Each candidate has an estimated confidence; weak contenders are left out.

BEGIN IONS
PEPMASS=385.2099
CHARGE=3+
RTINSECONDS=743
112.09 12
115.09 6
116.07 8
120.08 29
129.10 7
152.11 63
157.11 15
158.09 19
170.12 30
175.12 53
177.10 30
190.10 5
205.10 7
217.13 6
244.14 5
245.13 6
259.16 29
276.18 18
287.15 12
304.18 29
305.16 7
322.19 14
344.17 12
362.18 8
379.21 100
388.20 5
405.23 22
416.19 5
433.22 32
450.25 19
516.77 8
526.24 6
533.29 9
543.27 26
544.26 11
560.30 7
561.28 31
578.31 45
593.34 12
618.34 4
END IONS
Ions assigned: 175.12 = y1 +R, 322.19 = y2 +F, 379.21 = y3 +G, 593.34 = y4 +K[hydroxyisobutyryl], 304.18 = b2 +RF, 433.22 = b3 +E, 561.28 = b4 +Q, 157.11 = y1-H2O, 158.09 = y1-NH3, 305.16 = y2-NH3, 362.18 = y3-NH3, 287.15 = b2-NH3, 416.19 = b3-NH3, 543.27 = b4-H2O, 276.18 = a2, 405.23 = a3, 533.29 = a4, 177.10 = internal GF-CO, 205.10 = internal GF, 112.09 = R-NH3 immonium, 120.08 = F immonium
Proposed sequence: RFEQK[hydroxyisobutyryl]GFR
Conf.: good, 90%
Runners-up: nothing close
PTMs: hydroxyisobutyrylation on K5
Monoisotopic mass: 1152.6040 Da
Error: +3.4 ppm
Backbone bonds with an ion: 6 of 7

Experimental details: organism=Mus musculus. The sample was digested using trypsin. Mass spectrometer: Q Exactive Plus. Fragmentation method: HCD.